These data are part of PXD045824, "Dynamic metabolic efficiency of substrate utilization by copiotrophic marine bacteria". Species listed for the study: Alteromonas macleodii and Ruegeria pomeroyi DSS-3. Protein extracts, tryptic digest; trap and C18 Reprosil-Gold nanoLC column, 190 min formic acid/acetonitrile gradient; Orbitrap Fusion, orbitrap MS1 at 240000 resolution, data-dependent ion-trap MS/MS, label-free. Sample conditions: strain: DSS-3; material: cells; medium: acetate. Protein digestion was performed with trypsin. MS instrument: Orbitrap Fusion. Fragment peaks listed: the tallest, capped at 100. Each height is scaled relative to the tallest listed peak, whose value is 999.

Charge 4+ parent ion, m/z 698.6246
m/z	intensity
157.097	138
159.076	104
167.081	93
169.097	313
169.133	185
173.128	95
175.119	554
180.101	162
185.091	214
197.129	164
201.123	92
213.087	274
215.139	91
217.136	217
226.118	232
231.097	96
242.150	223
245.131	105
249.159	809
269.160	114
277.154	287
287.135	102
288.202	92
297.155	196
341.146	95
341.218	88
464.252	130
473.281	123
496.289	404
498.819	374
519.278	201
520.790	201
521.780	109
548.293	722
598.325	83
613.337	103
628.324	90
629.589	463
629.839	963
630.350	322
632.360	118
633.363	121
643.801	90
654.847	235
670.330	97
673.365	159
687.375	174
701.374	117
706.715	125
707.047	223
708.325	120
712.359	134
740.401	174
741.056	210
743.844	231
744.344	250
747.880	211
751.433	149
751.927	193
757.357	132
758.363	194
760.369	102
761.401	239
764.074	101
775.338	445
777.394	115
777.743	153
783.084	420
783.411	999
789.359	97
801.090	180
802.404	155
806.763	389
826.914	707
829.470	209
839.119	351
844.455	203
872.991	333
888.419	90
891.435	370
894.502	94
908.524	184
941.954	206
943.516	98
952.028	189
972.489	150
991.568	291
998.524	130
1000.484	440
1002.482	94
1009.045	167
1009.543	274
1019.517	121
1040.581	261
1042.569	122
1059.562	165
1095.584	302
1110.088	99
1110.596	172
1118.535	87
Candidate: LYPAGATTNSASGVKDFDKVRPVLER [very strong]
PTMs: none; Monoisotopic mass: 2790.4664 Da; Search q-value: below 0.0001; Source protein: Dihydroorotase (pyrC, Q5LQ43); Residues: 101-126
Peak identities: 175.119: y1 +R, 498.819: y8(2+), 687.375: y11(2+) +DFD, 751.433: y12(2+) +K, 829.470: y14(2+) +GV, 872.991: y15(2+) +S, 908.524: y16(2+) +A, 952.028: y17(2+) +S, 1009.045: y18(2+) +N, 1059.562: y19(2+) +T, 706.715: y19(3+), 1110.088: y20(2+) +T, 740.401: y20(3+), 764.074: y21(3+) +A, 783.084: y22(3+) +G, 806.763: y23(3+) +A, 839.119: y24(3+) +P, 629.589: y24(4+), 277.154: b2 +LY, 287.135: y2-17, 943.516: y17-17(2+), 758.363: b16-18(2+), 249.159: a2, 226.118: int. PAG, 297.155: int. PAGA, 629.839: y24(4+)+i, 707.047: y19(3+)+i, 783.411: y22(3+)+i, 1009.543: y18(2+)+i, 1110.596: y20(2+)+i